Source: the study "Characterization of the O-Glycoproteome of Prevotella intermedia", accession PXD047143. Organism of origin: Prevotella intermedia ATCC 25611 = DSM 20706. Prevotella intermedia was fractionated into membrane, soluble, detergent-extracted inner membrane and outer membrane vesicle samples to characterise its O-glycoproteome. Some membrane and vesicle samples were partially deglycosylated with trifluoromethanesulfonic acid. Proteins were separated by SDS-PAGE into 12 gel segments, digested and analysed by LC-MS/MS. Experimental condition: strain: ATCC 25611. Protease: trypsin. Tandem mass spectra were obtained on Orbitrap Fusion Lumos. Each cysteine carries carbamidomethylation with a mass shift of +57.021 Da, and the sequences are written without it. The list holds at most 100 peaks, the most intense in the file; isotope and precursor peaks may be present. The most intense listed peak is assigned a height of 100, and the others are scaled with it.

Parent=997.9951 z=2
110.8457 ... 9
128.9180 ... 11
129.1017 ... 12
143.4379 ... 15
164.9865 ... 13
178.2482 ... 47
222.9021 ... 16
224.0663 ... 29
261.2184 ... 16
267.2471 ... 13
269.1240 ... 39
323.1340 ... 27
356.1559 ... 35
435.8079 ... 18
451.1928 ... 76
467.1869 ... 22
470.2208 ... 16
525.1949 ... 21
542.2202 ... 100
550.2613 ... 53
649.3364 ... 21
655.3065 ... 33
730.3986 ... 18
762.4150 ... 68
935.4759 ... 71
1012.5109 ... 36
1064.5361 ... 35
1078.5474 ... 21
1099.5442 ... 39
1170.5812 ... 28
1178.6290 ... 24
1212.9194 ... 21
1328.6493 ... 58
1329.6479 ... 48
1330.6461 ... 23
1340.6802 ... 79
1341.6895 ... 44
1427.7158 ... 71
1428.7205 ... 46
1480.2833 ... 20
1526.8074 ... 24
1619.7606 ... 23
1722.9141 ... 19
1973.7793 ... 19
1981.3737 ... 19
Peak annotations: y1-H2O at 129.1017, b3 at 269.1240, b4 at 356.1559, b5-H2O at 467.1869, b6-NH3 at 525.1949, b6 at 542.2202, b7 at 655.3065, y6 at 762.4150, y9 at 1064.5361, y11 at 1340.6802, y11 13C at 1341.6895
Plausible peptides:
1. (+26)-AGNSEGIYINSTPENFKK (35%)
Measured neutral mass: 1993.976 Da